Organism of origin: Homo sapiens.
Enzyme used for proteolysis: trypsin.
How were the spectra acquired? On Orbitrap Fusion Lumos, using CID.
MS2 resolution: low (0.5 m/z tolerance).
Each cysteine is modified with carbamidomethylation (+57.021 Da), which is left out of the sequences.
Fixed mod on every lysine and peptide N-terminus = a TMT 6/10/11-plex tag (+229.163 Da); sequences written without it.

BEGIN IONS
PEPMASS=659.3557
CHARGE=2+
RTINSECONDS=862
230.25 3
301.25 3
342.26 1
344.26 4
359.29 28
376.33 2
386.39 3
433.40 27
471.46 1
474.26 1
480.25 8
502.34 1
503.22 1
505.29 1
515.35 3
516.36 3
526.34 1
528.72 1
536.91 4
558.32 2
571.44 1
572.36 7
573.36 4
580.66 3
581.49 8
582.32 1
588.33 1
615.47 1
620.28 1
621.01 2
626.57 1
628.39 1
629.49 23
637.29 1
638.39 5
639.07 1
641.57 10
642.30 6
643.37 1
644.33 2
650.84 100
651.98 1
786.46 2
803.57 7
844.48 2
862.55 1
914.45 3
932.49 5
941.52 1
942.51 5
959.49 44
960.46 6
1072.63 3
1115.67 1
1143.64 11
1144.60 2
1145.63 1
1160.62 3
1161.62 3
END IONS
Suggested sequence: REQSNDIAR
Est. probability: 0.99
Calculated mass: 1316.7000 Da; Cleavages seen: 6 of 8; Protein match: Chromobox protein homolog 5 (CBX5, P45973); Precursor neutral mass: 1316.697 Da; Order taken from the database: Q3-N5
Annotation: 359.29: y3 | 386.39: b1 | 480.25: b6++ | 515.35: b2 | 536.91: b7++ | 572.36: b8++ | 650.84: prec-H2O++ | 786.46: y7-NH3 | 803.57: y7 | 844.48: b5 | 914.45: y8-H2O | 932.49: y8 | 942.51: b6-NH3 | 959.49: b6 | 960.46: b6 iso1 | 1072.63: b7 | 1143.64: b8 | 1144.60: b8 iso1